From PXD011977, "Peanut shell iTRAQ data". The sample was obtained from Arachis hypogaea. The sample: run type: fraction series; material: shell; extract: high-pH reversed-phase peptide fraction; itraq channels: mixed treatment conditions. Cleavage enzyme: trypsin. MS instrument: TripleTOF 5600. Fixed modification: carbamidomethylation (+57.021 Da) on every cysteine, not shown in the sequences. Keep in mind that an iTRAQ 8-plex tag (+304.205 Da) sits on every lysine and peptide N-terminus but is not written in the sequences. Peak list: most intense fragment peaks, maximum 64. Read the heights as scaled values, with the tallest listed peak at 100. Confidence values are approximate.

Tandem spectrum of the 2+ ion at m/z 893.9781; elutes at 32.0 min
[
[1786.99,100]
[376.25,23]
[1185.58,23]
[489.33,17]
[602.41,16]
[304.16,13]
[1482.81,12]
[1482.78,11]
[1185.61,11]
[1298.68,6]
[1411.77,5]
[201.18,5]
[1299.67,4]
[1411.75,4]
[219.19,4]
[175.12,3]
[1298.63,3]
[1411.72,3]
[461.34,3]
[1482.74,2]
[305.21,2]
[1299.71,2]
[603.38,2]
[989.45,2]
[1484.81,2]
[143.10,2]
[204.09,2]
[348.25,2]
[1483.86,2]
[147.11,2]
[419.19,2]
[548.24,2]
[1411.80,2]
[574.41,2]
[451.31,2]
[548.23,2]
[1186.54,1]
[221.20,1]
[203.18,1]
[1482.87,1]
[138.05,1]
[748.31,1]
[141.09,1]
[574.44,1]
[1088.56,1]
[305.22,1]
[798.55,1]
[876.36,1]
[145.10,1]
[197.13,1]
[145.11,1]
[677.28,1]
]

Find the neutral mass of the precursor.
With 1.00728 as the proton mass, (m/z − 1.00728) × 2 = 1785.942 Da.

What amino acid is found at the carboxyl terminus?
The residue is arginine (R).

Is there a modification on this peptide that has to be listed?
Modifications to report: none.

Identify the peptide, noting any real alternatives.
AILPVLQAEEDER, 99%

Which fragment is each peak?
m/z 1786.99: precursor
m/z 376.25: b1
m/z 1185.58: y10
m/z 489.33: b2
m/z 602.41: b3
m/z 304.16: y2
m/z 1298.68: y11
m/z 1411.75: y12
m/z 175.12: y1
m/z 461.34: a2
m/z 989.45: y8
m/z 348.25: a1
m/z 1483.86: b11
m/z 419.19: y3
m/z 548.23: y4
m/z 748.31: y6
m/z 798.55: b5
m/z 876.36: y7
m/z 677.28: y5

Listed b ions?
b1, b2, b3, b5 and b11.

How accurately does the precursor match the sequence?
Taking 893.9962 as the calculated m/z, the error equals -20.3 ppm.

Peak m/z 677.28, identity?
The peak at m/z 677.28 belongs to y5, i.e. the last 5 residues (EEDER), charge 1+.